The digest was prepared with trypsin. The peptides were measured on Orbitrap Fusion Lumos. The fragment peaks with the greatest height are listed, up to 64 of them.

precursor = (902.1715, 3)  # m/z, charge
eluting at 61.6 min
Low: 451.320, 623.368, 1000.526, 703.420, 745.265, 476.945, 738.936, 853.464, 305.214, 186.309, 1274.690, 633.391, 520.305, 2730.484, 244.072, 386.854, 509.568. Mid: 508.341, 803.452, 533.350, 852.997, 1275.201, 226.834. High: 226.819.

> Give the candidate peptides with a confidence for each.
(tmtpro)-SQLK(tmtpro)PNEAEVFTEN(deam)GK(tmtpro)
How sure: 0.99

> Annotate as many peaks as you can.
305.214 is tag ion, 451.320 is y1+, 508.341 is y2+, 520.305 is b2+, 533.350 is b4++, 623.368 is y3+, 633.391 is b3+, 703.420 is b7++, 738.936 is b8++, 803.452 is b9++, 852.997 is b10++, 853.464 is y5+, 1000.526 is y6+